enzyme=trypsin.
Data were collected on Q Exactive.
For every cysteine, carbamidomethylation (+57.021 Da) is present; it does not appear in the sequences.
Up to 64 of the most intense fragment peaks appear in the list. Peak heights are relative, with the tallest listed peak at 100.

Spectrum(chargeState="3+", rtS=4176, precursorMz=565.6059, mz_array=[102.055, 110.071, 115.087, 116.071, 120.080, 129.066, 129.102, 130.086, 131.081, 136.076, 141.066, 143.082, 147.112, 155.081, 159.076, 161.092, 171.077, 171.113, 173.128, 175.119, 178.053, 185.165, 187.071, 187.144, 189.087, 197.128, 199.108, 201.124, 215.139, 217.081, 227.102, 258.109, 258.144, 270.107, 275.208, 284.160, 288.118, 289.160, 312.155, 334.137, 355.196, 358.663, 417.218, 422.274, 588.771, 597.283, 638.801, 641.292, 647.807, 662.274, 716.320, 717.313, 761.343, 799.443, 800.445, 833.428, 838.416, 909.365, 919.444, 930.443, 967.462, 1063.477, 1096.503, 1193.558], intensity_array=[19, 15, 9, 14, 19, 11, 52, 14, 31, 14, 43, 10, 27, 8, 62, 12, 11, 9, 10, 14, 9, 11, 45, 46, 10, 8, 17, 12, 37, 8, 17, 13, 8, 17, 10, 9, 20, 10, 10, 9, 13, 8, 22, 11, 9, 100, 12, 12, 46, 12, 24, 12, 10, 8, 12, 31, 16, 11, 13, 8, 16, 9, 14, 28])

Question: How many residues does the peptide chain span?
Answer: Residue count: 14.

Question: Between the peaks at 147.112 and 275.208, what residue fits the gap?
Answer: The gap equals 128.096 and corresponds to lysine (K), which has a residue mass of 128.095.

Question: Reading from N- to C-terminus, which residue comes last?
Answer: Lysine, written K.

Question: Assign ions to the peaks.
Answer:
y1+ +K: 147.11
y2+ +K: 275.21
y3+ +F: 422.27
y6+ +CQQ: 838.42
y7+ +E: 967.46
y8+ +E: 1096.50
y9+ +P: 1193.56
y9++: 597.28
y10++ +T: 647.81
b2+ +AD: 187.07
b3+ +T: 288.12
y1-H2O+: 129.10
y1-NH3+: 130.09
y9-NH3++: 588.77
y10-H2O++: 638.80
b3-H2O+: 270.11
a2+: 159.08
Imm-E: 102.06
Imm-F: 120.08

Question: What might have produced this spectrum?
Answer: ADTLTPEECQQFKK
Posterior probability: 99%